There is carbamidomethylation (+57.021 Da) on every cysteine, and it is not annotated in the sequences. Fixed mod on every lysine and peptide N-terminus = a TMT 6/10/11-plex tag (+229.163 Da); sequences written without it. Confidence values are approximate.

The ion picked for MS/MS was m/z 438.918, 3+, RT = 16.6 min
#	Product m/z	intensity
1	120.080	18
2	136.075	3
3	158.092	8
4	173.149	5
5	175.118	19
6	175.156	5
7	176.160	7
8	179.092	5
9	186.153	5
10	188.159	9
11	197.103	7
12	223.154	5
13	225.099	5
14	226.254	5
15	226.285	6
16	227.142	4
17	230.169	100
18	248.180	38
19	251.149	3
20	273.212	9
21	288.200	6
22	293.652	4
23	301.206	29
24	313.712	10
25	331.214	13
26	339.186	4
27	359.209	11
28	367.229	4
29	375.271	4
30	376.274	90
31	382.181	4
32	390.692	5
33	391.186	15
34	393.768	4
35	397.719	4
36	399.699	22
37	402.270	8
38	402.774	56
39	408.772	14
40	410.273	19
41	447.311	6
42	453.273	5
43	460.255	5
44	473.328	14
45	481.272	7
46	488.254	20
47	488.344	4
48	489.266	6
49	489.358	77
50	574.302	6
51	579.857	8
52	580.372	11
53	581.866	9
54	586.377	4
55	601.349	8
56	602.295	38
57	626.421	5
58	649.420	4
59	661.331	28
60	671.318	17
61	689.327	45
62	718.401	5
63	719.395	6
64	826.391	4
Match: EENSHLK [99%]
Modifications: only the fixed ones; Elemental formula: C51[13C]8H97N13[15N]2O18; Monoisotopic mass: 1313.7345 Da; Explained intensity: 50%; Backbone bonds with an ion: 6 of 6; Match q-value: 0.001; Taxon: Homo sapiens; Precursor neutral mass: 1313.732 Da; Stretches of unproven order: none
Ions assigned:
230.17  intact tag
313.71  y3²⁺
331.21  a1
359.21  b1
376.27  y1
460.26  a2
488.25  b2
489.36  y2
574.30  a3
602.30  b3
626.42  y3
661.33  a4
671.32  b4-H2O
689.33  b4
826.39  b5

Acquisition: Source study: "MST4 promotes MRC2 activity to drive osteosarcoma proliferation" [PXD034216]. Sample from Homo sapiens. Recorded for this sample: strain: SaOS-2; material: osteosarcoma cells; tmt mix: MST4 overexpression and empty vector control, three replicates each. The enzyme used for digestion was trypsin. Instrument = Orbitrap Fusion; fragmentation = HCD.